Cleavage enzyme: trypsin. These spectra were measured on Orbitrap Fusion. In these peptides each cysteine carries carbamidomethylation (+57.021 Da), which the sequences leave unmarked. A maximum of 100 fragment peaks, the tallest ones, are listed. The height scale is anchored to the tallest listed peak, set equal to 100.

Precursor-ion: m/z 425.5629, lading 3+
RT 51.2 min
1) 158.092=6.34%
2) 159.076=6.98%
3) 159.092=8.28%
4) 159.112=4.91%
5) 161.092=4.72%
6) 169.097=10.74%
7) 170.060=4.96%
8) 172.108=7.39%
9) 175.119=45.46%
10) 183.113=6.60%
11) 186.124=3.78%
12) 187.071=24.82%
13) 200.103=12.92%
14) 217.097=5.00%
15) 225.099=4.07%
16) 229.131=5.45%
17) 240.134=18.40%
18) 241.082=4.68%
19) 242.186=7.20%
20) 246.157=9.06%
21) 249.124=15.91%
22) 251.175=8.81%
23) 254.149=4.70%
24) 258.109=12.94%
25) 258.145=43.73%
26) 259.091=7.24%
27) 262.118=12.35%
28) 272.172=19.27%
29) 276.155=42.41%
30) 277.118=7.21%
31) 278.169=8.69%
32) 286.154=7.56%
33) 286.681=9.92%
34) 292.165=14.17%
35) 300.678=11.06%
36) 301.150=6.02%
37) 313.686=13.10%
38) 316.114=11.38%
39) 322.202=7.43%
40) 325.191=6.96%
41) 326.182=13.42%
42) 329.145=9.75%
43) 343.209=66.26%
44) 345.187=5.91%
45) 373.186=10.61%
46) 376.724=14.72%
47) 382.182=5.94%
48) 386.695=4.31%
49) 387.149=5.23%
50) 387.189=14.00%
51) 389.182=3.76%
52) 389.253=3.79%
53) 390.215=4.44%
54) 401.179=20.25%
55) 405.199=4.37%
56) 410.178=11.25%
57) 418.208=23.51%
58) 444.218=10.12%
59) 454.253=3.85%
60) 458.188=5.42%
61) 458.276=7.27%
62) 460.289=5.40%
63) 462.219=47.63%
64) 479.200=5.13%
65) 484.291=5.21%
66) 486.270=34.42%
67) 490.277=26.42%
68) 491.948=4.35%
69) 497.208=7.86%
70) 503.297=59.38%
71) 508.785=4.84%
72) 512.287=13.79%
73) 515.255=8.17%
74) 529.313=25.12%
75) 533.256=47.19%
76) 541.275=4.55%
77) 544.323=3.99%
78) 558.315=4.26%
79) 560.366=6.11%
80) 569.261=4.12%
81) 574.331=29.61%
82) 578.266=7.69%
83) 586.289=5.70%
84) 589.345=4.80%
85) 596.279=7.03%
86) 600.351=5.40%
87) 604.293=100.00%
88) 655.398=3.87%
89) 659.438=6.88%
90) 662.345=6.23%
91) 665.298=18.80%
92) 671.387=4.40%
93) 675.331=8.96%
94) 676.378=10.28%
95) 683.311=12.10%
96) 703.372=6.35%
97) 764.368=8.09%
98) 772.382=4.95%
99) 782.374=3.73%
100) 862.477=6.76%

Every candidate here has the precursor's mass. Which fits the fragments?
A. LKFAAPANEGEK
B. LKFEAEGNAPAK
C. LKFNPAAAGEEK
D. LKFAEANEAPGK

Choice C (LKFNPAAAGEEK). For the b and y ions, the match counts are 5 for A, 3 for B, 14 for C and 4 for D.

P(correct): 99%
Fragment matches: 604.293 (y6) | 503.297 (b4) | 462.219 (y4) | 533.256 (y5) | 258.145 (y2-H2O) | 276.155 (y2) | 486.270 (b4-NH3) | 240.134 (internal PAA) | 292.165 (b5-NH3++) | 387.189 (y3-H2O) | 258.109 (internal AGE) | 200.103 (internal AAG) | 316.114 (internal GEE) | 300.678 (b5++) | 329.145 (internal AAGE) | 675.331 (y7) | 242.186 (b2) | 600.351 (b5) | 387.149 (internal AGEE) | 772.382 (y8) | 390.215 (internal KFN) | 671.387 (b6) | 405.199 (y3) | 386.695 (y8++) | 389.253 (b3) | 186.124 (b3-H2O++)
Likely also present: SGGAHSVSVFPAR/3 at m/z 424.55, with 175.119 (y1) | 246.157 (y2) | 343.209 (y3) | 410.178 (b5) | 490.277 (y4) | 497.208 (b6) | 589.345 (y5) | 596.279 (b7) | 676.378 (y6) | 683.311 (b8) | 782.374 (b9) | 862.477 (y8)